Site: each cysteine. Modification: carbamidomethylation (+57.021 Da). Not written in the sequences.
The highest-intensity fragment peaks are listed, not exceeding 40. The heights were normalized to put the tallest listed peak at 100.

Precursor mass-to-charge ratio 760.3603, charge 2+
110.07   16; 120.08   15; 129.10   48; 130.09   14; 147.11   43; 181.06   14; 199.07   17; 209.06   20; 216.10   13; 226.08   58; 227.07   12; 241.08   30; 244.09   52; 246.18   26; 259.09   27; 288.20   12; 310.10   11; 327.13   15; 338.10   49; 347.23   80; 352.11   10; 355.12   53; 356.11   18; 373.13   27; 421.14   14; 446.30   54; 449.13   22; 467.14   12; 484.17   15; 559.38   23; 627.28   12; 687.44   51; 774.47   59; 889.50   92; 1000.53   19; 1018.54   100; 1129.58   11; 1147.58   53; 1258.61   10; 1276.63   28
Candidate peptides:
#1 ENEEEDSGAIVTVK (prob. 99%)
Theoretical neutral mass: 1518.7049 Da
Error: +0.7 ppm
Explained intensity: 81%
Cleavages seen: 11 of 13
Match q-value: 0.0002
Protein's organism: Glycine max
Precursor neutral mass: 1518.706 Da
Specificity: one end was not made by the enzyme
Order not fixed by the main ion series: E1-N2, G8-A9
Labelled peaks: y1 +K at 147.11, y2 +V at 246.18, y3 +T at 347.23, y4 +V at 446.30, y5 +I at 559.38, y7 +GA at 687.44, y8 +S at 774.47, y9 +D at 889.50, y10 +E at 1018.54, y11 +E at 1147.58, y12 +E at 1276.63, b2 +EN at 244.09, b3 +E at 373.13, y1-H2O at 129.10, y1-NH3 at 130.09, y10-H2O at 1000.53, y11-H2O at 1129.58, y12-H2O at 1258.61, b2-H2O at 226.08, b2-NH3 at 227.07, b3-H2O at 355.12, b3-NH3 at 356.11, b4-H2O at 484.17, a2 at 216.10, int EE-H2O at 241.08, int EE at 259.09

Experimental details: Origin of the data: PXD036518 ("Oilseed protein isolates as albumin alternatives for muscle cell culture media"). Experimental condition: organism: Glycine max; material: soybean protein isolate; extract: alkaline extraction, acid precipitation, soluble at pH 7.2, ultrafiltration 3 kDa. Enzymatic digestion was performed using trypsin. The instrument in this experiment was Orbitrap Exploris 480; ions were fragmented by HCD.